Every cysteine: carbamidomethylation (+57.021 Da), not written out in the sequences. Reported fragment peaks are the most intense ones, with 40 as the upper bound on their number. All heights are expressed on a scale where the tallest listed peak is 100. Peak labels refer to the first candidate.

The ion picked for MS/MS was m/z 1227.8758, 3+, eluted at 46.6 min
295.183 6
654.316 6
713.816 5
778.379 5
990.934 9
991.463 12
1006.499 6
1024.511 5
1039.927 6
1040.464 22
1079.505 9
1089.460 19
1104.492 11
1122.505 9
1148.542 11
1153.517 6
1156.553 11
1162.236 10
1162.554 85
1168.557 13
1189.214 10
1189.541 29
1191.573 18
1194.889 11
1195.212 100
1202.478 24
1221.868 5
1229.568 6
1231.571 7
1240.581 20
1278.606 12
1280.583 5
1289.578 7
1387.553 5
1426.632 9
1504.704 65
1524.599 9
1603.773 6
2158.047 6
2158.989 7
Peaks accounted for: 295.183 is y2 +NR[Label:13C(6)], 778.379 is y7, 1191.573 is y11, 1278.606 is y12 +S, 1504.704 is y14 +PE, 1603.773 is y15 +V, 1079.505 is y20(2+), 1240.581 is y23(2+) +GQH, 1202.478 is b9, 1387.553 is b11 +GQ, 1524.599 is b12 +H, 1039.927 is b17(2+), 1089.460 is b18(2+) +V, 1231.571 is y23-H2O(2+), 1104.492 is b9-H3PO4, 1289.578 is b11-H3PO4, 1426.632 is b12-H3PO4, 713.816 is b12-H3PO4(2+), 990.934 is b17-H3PO4(2+), 1040.464 is b18-H3PO4(2+), 1153.517 is b20-H3PO4(2+), 1195.212 is parent-H3PO4(3+), 1221.868 is parent-H2O(3+), 654.316 is int(PAQEEV)
Putative peptide: AR[Label:13C(6)]R[Label:13C(6)]S[Phospho]S[Phospho]EEVDGQHPAQEEVPESPQTSGPEAENR[Label:13C(6)], probability 90%
Mods: a heavy SILAC label on R2, a heavy SILAC label on R3, phosphorylation on S4, phosphorylation on S5 and a heavy SILAC label on R32
Molecular formula: C123[13C]18H225N47O64P2
Calculated mass: 3680.5876 Da
Precursor error: +4.9 ppm
Explained intensity: 62%
Protein: CapZ-interacting protein (RCSD1, Q6JBY9)
Position in protein: 264-295
Species: Homo sapiens
Residues the ladder does not order: A1-D9, G10-Q11, P13-E17, P19-E20, P22-S25, G26-E30, N31-R32

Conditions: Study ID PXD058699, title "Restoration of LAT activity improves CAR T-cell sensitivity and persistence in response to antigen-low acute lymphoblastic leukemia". Species of origin: Homo sapiens. Conditions of this sample: strain: Jurkat (CD22BBz CAR clone) co-incubated with NALM6; material: cells; time: 15 min co-incubation; extract: phosphopeptides (TiO2 and Fe-NTA enrichment); fraction: high pH fraction 11. Digested with trypsin. Instrument: Q Exactive HF-X; fragmentation: HCD.